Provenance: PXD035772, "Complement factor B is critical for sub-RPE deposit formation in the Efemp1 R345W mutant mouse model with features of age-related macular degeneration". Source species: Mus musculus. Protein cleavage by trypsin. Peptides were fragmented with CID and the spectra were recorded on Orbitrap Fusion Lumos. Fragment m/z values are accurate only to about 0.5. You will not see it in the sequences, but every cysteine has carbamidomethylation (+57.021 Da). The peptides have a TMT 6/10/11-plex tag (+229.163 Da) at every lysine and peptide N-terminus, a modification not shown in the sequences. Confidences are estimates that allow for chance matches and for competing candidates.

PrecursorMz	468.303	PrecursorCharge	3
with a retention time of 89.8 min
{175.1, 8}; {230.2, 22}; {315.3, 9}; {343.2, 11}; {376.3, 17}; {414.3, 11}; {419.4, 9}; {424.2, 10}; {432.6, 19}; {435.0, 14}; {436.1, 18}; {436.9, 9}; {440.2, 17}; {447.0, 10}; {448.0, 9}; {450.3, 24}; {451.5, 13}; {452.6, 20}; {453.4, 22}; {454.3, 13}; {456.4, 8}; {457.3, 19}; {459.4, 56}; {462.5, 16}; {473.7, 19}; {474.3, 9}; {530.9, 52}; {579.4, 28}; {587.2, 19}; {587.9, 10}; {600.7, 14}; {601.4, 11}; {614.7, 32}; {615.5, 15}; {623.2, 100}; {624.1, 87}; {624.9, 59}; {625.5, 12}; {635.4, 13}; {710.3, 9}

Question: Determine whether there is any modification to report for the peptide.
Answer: No.

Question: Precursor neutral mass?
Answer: Using (m/z − 1.00728) × 3, the mass is 1401.887 Da.

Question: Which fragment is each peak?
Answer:
- 175.1: y(1) +R
- 530.9: y(7)++
- 343.2: b(1) +I
- 579.4: b(6)++
- 614.7: b(7)++ +A
- 315.3: a(1)
- 457.3: y(4) or y(6)++

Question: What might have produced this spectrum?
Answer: IFVKPNAR (95%)

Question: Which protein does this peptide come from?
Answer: Exosome complex component 10 (Exosc10, P56960), residues 202 to 209.

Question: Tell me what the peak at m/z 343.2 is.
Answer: Peak at m/z 343.2, assigned b(1): the first residue (I), charge 1+.

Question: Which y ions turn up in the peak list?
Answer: y1 and y7.

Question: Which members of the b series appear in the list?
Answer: b1, b6 and b7.